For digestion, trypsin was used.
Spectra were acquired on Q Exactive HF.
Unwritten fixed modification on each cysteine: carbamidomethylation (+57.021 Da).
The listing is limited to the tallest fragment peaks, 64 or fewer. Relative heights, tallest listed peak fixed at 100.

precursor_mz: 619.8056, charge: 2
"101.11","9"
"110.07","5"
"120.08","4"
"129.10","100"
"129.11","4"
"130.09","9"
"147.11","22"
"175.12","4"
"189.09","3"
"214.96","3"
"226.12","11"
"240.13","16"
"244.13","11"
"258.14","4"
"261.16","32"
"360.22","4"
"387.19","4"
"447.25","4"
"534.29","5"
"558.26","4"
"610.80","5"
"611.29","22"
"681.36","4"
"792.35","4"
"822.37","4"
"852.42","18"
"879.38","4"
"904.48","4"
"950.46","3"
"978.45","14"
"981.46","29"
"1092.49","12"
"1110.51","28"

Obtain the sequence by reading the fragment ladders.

Charge 2+ and m/z 619.8056 put the neutral mass of the precursor at 1237.597 Da.

y series, reading in from the C-terminus, initial value water plus a proton (19.018):
y1 147.11: +128.09 = K
y2 261.16: +114.05 = N
y3 360.22: +99.06 = V
y4 447.25: +87.03 = S
y5 534.29: +87.04 = S
y6 681.36: +147.07 = F
y8 852.42: +171.06 = possibly G + N (order not shown)
y9 981.46: +129.04 = E
y10 1110.51: +129.05 = E
Interval from the last y ion to the full peptide (MH+): 128.09 = K

b ladder from the N-terminus, baseline proton = 1.007:
b2 258.14: +257.13 = possibly A + W, or E + K, or R + T (order not shown)
b3 387.19: +129.05 = E
b5 558.26: +171.07 = possibly G + N (order not shown)
b7 792.35: +234.09 = possibly A + Y, or F + S (order not shown)
b8 879.38: +87.03 = S
b9 978.45: +99.07 = V
b10 1092.49: +114.04 = N
From: last b ion; to: whole peptide (MH+ - H2O); difference: 128.10 = K

So far the sequence reads KEE[171.07]FSSVNK, with masses in place of the unread parts.

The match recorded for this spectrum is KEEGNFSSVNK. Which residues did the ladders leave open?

171.07 Da is GN, whose residues add up to 171.064.
Total: 1237.594 Da calculated, 1237.597 Da from the precursor.

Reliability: very high
Ion assignments:
m/z 147.11: y1 +K
m/z 261.16: y2 +N
m/z 360.22: y3 +V
m/z 447.25: y4 +S
m/z 534.29: y5 +S
m/z 681.36: y6 +F
m/z 852.42: y8 +GN
m/z 981.46: y9 +E
m/z 1110.51: y10 +E
m/z 258.14: b2 +KE
m/z 387.19: b3 +E
m/z 558.26: b5 +GN
m/z 792.35: b7 +FS
m/z 879.38: b8 +S
m/z 978.45: b9 +V
m/z 1092.49: b10 +N
m/z 129.10: y1-H2O
m/z 130.09: y1-NH3
m/z 244.13: y2-NH3
m/z 240.13: b2-H2O
m/z 101.11: a1
m/z 950.46: a9
m/z 610.80: p-H2O^2+
m/z 611.29: p-NH3^2+
m/z 120.08: imm. F